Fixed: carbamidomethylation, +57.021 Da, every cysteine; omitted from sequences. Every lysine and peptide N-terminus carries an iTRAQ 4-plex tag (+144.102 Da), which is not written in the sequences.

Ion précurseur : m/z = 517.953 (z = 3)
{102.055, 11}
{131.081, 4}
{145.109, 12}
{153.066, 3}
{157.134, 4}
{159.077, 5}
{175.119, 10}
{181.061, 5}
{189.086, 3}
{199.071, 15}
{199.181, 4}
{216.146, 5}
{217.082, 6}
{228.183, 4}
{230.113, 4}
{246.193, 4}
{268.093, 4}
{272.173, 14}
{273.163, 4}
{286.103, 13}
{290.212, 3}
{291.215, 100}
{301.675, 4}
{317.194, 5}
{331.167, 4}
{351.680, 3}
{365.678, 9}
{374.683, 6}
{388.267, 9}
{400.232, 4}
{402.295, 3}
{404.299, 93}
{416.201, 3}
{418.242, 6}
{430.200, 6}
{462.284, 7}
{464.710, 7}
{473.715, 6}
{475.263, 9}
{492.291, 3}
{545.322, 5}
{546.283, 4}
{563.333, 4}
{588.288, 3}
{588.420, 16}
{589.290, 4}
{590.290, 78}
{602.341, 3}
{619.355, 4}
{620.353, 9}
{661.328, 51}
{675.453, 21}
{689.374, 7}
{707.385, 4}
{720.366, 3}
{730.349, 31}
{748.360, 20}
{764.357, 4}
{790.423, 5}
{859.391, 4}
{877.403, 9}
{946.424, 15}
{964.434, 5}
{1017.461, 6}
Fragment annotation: 291.215 y1 | 404.299 y2 | 588.420 y4 | 675.453 y5 | 216.146 b1 | 317.194 b2 | 418.242 b3 | 475.263 b4 | 590.290 b5 | 661.328 b6 | 748.360 b7 | 877.403 b8 | 964.434 b9 | 400.232 b3-H2O | 730.349 b7-H2O | 859.391 b8-H2O | 946.424 b9-H2O | 1017.461 b10-H2O | 720.366 a7 | 131.081 internal-TG-CO | 159.077 internal-TG | 189.086 internal-SE-CO | 199.071 internal-SE-H2O | 217.082 internal-SE | 102.055 E immonium | 145.109 tag ion
Sequences that fit:
1. ATTGDASESALLK	very strong, 99%
PTMs: only the fixed ones
Elemental formula: C60[13C]6H114N16[15N]2O24
Calculated monoisotopic mass: 1550.8395 Da
Backbone bonds with an ion: 11 of 12
Stretches of unproven order: A10-L11

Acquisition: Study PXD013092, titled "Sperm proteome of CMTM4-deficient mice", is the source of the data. Sample species: Mus musculus. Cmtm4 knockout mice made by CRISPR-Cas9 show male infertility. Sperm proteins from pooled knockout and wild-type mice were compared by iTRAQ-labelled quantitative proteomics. Recorded for this sample: material: sperm; itraq mix: Cmtm4 knockout and wild type. Protein cleavage by trypsin. The instrument used was Q Exactive.